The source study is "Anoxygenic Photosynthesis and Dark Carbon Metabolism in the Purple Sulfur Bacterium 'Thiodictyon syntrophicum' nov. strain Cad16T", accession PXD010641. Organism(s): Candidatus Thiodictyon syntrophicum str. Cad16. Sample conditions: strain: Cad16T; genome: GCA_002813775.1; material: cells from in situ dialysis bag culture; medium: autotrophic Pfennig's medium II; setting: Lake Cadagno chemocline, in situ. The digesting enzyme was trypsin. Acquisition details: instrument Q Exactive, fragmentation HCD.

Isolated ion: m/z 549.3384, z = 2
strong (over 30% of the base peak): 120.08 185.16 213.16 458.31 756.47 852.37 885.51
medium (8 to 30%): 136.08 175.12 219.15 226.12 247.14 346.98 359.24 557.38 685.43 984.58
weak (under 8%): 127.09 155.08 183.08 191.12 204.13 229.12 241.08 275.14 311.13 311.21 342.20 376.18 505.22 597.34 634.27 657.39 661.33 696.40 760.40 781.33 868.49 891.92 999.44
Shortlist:
#1 LVEAQVVLAR, 99%
Chemical formula: C49H88N14O14; Precursor error: +1.6 ppm; Matched intensity: 60%; Bond coverage: 8 of 9; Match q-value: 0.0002; Protein's organism: Candidatus Thiodictyon; Measured neutral mass: 1096.662 Da
Fragment ions: 175.12 y1, 185.16 a2, 213.16 b2, 229.12 VE internal, 342.20 b3, 359.24 y3, 458.31 y4, 557.38 y5, 685.43 y6, 756.47 y7, 868.49 y8-NH3, 885.51 y8, 984.58 y9
Looks chimeric with: VFAFEEGDGK, 2+, precursor 549.76. Ions: 204.13 y2, 247.14 b2, 376.18 y4, 505.22 y5, 634.27 y6, 781.33 y7, 852.37 y8, 999.44 y9